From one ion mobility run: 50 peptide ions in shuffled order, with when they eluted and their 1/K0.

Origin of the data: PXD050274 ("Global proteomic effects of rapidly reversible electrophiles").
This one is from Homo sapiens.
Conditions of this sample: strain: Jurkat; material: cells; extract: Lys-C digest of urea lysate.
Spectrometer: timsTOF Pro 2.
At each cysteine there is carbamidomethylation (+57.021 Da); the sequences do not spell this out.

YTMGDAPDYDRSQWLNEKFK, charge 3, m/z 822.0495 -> 1/K0 0.973, RT 31.6 min
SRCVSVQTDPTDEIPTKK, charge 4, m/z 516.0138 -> 1/K0 0.801, RT 22.0 min
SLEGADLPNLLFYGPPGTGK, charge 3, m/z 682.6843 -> 1/K0 0.906, RT 45.9 min
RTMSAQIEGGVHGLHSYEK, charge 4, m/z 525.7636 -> 1/K0 0.813, RT 22.8 min
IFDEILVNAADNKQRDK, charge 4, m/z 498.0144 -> 1/K0 0.766, RT 30.9 min
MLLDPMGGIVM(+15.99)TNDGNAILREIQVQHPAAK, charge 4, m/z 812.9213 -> 1/K0 1.004, RT 42.7 min
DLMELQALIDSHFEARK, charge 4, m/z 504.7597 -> 1/K0 0.754, RT 44.3 min
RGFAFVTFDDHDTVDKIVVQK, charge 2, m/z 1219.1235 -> 1/K0 1.260, RT 35.1 min
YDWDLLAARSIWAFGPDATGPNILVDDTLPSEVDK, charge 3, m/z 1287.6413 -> 1/K0 1.137, RT 53.5 min
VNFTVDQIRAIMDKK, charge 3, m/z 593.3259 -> 1/K0 0.836, RT 36.0 min
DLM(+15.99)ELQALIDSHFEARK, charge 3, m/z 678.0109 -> 1/K0 0.890, RT 42.6 min
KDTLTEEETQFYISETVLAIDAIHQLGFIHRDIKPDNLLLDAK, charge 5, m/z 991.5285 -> 1/K0 1.092, RT 53.3 min
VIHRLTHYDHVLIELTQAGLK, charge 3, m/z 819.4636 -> 1/K0 0.980, RT 33.2 min
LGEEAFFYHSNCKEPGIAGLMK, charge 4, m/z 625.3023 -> 1/K0 0.901, RT 35.8 min
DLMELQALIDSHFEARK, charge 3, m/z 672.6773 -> 1/K0 0.880, RT 44.3 min
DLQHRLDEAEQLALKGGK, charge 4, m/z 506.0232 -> 1/K0 0.770, RT 32.6 min
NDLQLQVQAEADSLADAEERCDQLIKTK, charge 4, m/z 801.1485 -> 1/K0 0.986, RT 39.3 min
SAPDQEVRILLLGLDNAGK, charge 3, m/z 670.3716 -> 1/K0 0.897, RT 44.3 min
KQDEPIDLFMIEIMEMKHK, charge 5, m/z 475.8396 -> 1/K0 0.744, RT 43.7 min
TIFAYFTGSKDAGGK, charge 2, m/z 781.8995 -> 1/K0 1.061, RT 34.0 min
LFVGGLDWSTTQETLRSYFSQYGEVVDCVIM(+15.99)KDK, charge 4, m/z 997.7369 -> 1/K0 1.143, RT 54.5 min
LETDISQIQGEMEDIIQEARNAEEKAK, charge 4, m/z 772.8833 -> 1/K0 0.945, RT 48.3 min
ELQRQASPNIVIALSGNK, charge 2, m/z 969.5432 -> 1/K0 1.129, RT 32.1 min
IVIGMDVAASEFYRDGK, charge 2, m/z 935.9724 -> 1/K0 1.205, RT 37.2 min
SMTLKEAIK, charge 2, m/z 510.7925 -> 1/K0 0.864, RT 22.1 min
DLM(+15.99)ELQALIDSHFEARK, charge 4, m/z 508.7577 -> 1/K0 0.761, RT 42.6 min
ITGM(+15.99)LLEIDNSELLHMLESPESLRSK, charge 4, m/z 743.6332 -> 1/K0 0.948, RT 45.9 min
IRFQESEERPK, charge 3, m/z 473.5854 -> 1/K0 0.774, RT 17.4 min
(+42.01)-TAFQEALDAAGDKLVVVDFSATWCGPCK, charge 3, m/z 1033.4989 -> 1/K0 1.207, RT 54.0 min
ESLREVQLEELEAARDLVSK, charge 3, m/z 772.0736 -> 1/K0 0.984, RT 38.1 min
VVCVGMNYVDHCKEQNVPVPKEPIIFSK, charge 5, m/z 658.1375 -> 1/K0 0.949, RT 33.4 min
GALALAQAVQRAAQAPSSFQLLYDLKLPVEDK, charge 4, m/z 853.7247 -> 1/K0 1.054, RT 49.9 min
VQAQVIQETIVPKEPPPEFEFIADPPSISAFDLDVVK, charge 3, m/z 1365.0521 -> 1/K0 1.088, RT 50.6 min
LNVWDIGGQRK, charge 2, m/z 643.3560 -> 1/K0 0.944, RT 30.4 min
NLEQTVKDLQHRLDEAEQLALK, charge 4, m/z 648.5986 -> 1/K0 0.873, RT 45.1 min
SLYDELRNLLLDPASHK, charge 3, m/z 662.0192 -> 1/K0 0.878, RT 47.9 min
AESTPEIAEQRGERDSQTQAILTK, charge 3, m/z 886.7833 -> 1/K0 1.018, RT 23.8 min
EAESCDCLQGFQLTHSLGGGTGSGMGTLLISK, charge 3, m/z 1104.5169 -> 1/K0 0.927, RT 40.9 min
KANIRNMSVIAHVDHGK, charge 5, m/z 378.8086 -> 1/K0 0.720, RT 19.3 min
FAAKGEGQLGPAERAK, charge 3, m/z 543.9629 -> 1/K0 0.822, RT 17.7 min
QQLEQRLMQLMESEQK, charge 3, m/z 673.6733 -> 1/K0 0.892, RT 39.2 min
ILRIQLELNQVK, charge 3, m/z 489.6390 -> 1/K0 0.796, RT 34.4 min
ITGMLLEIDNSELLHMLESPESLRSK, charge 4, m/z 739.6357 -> 1/K0 0.950, RT 48.3 min
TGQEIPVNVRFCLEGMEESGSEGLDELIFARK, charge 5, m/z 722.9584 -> 1/K0 0.927, RT 46.9 min
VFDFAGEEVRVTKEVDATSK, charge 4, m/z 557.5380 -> 1/K0 0.833, RT 33.3 min
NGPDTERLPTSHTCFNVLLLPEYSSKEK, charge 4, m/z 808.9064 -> 1/K0 1.020, RT 35.0 min
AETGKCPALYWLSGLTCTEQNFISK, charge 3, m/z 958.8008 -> 1/K0 1.012, RT 47.5 min
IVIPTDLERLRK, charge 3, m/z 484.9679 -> 1/K0 0.739, RT 30.6 min
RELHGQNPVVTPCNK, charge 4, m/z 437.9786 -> 1/K0 0.780, RT 16.7 min
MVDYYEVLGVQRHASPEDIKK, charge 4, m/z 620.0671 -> 1/K0 0.863, RT 30.6 min